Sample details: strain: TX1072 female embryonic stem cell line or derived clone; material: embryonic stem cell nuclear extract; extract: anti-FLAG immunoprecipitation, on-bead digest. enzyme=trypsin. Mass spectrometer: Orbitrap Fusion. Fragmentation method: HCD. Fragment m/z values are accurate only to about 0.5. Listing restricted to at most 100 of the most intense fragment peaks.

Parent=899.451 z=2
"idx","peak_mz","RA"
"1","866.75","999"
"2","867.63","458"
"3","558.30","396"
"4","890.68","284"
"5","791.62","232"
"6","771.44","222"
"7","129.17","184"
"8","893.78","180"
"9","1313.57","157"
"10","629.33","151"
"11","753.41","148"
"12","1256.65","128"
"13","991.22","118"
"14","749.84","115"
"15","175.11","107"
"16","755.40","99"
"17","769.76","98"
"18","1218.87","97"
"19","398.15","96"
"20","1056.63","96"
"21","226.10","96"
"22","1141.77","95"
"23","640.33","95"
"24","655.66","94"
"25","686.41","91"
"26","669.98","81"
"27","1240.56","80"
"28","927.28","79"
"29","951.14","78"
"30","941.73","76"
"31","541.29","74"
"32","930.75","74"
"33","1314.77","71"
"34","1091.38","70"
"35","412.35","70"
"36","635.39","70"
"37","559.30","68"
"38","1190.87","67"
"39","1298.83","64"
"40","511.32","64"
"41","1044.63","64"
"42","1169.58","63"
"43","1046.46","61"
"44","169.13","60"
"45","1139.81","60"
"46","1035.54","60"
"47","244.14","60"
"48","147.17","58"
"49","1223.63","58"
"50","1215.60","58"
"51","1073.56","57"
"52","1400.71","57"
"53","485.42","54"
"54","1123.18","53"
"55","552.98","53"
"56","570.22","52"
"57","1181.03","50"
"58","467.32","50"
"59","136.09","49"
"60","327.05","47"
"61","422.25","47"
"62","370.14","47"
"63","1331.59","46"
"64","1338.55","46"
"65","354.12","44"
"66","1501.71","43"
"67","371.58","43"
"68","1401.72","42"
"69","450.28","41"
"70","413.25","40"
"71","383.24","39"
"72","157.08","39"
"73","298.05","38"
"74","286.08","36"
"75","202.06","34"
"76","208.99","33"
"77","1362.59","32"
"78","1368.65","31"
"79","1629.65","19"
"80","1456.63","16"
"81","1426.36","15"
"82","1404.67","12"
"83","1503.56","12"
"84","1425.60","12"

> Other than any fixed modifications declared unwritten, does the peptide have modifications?
No, none to report.

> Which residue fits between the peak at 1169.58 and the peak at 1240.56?
The separation is 70.98, consistent with alanine (A) at residue mass 71.04.

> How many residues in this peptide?
It contains 18 residues.

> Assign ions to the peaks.
129.17 y1-H2O, 147.17 y1, 169.13 b2, 370.14 a4, 398.15 b4, 467.32 b5-H2O, 541.29 y5-NH3, 558.30 y5, 559.30 y5 M+1, 629.33 y6, 890.68 precursor-H2O++, 1044.63 y10, 1056.63 b11, 1169.58 b12, 1223.63 b13-NH3, 1240.56 b13, 1256.65 y12, 1313.57 y13, 1314.77 y13 M+1, 1400.71 y14, 1401.72 y14 M+1, 1501.71 y15

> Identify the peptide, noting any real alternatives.
APQTSGPDNSTLAPSNLK (prob. 99%)